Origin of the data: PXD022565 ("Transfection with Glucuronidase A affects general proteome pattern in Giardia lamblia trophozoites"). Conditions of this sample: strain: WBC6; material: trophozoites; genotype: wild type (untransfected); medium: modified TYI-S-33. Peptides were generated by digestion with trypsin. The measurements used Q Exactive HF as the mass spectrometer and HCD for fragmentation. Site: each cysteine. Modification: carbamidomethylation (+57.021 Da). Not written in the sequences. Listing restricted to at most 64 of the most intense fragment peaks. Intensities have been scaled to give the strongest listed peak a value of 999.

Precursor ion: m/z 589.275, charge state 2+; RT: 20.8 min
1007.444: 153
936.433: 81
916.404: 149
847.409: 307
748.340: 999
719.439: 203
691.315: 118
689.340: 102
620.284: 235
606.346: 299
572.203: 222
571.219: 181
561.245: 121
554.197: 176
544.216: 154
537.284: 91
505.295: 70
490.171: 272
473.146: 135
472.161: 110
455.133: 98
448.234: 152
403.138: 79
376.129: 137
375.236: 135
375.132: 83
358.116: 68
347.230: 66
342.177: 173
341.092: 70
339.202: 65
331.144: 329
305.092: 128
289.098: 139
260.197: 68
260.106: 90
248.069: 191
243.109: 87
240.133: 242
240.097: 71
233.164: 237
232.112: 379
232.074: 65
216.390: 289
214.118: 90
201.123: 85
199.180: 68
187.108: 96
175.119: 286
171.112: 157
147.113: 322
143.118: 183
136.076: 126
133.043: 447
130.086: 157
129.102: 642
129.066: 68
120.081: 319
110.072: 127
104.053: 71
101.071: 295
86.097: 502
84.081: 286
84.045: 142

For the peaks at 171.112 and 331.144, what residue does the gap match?
The spacing of 160.032 matches cysteine (C) with carbamidomethylation, whose residue mass is 160.031.

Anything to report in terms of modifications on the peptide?
Nope.

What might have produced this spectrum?
VACVGAGDCLR
Conf.: 99%

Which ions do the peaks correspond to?
86.097 [immonium L/I], 133.043 [immonium C(cam)], 143.118 [a_2], 171.112 [b_2], 175.119 [y_1], 331.144 [b_3], 448.234 [y_3], 620.284 [y_5], 691.315 [y_6], 748.340 [y_7], 847.409 [y_8], 1007.444 [y_9]

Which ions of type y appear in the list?
y1, y3, y5, y6, y7, y8 and y9.

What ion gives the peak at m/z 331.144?
That peak, m/z 331.144, is b_3: the first 3 residues (VAC), charge 1+.

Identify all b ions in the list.
b2 and b3.